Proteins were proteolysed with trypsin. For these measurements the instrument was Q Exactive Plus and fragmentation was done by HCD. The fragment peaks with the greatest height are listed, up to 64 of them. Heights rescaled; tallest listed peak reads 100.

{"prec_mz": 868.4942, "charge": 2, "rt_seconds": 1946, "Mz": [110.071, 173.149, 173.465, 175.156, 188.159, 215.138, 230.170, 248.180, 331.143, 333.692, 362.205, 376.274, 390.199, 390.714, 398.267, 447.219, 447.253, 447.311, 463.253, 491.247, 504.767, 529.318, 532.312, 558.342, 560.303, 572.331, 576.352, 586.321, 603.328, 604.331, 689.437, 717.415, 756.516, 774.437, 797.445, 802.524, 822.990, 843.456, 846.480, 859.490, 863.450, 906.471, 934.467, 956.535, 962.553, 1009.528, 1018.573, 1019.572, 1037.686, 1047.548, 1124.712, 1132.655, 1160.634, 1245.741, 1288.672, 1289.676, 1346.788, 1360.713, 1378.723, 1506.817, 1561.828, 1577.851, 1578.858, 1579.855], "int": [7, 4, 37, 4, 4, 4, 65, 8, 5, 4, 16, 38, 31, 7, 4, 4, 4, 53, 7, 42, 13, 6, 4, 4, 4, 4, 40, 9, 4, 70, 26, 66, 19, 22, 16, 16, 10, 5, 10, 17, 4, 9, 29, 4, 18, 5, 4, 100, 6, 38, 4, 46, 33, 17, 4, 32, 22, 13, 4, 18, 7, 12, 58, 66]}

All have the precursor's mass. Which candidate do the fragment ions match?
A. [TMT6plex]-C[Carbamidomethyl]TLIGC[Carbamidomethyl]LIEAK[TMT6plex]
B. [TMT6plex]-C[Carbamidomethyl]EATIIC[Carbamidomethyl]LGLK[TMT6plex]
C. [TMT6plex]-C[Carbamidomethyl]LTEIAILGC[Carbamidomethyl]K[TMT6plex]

(A)
The number of matched b and y ions is 20 for A, 4 for B and 6 for C.

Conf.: 0.99
Fragment ions:
* 1019.572 = y7
* 604.331 = b3
* 717.415 = b4
* 230.170 = intact tag
* 447.311 = y2
* 1132.655 = y8
* 491.247 = b2
* 576.352 = y3
* 376.274 = y1
* 1047.548 = b7
* 1160.634 = b8
* 1289.676 = b9
* 390.199 = b1
* 934.467 = b6
* 689.437 = y4
* 774.437 = b5
* 1346.788 = y10
* 962.553 = y6
* 1245.741 = y9
* 859.490 = parent-H2O 2+
* 802.524 = y5
* 362.205 = a1
* 1360.713 = b10
* 906.471 = a6
* 586.321 = b3-H2O
* 463.253 = a2
* 331.143 = int. IGC[Carbamidomethyl]
* 558.342 = y3-H2O
* 215.138 = int. TL